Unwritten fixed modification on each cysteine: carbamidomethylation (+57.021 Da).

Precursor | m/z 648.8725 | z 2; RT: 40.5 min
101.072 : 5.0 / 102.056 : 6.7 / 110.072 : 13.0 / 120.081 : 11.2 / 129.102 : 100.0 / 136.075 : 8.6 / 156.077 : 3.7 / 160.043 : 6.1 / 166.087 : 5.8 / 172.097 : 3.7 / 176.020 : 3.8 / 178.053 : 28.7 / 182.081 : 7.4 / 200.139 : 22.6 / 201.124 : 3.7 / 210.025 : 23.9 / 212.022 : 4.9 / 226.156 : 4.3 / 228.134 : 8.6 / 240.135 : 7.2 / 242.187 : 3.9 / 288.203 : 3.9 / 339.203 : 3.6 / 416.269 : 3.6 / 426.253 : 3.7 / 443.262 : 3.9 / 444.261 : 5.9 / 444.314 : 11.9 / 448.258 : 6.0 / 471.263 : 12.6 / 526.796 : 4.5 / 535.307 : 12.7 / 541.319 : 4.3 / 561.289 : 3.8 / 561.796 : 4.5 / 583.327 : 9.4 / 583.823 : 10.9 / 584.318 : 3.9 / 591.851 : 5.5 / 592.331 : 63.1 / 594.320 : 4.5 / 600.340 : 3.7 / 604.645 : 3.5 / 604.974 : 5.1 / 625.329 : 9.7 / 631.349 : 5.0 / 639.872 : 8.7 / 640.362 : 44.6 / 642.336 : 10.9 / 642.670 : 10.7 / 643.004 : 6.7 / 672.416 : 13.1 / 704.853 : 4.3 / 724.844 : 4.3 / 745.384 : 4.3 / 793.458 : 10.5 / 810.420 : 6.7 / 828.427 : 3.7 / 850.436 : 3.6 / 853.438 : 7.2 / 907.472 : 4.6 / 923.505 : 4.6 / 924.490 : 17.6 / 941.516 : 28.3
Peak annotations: immonium E = 102.056, a2 = 200.139, b2 = 228.134, y2 = 288.203, b3-NH3 = 339.203, y8^2 = 471.263, y9-NH3^2 = 526.796, y9^2 = 535.307, int VERR = 541.319, b10^2 = 583.327, b10^2 13C = 583.823, y10^2 = 591.851, b6 = 625.329, precursor-H2O^2 = 639.872, precursor-NH3^2 = 640.362, y5 = 672.416, b8 = 853.438, y8-H2O = 923.505, y8-NH3 = 924.490, y8 = 941.516
Leading candidate: NLKPGDVERRL
Posterior probability: 99%
Modifications: none | Theoretical neutral mass: 1295.7310 Da | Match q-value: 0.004 | Taxon: Homo sapiens

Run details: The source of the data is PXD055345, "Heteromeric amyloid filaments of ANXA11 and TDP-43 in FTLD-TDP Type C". Material from Homo sapiens was analysed. The sample: material: prefrontal cortex, sarkosyl-insoluble filament extract; clinical group: FTLD-TDP type C; extract: sarkosyl-insoluble, chymotrypsin digest; fraction: 2. enzyme=chymotrypsin. Spectra were recorded on Q Exactive Plus using HCD fragmentation.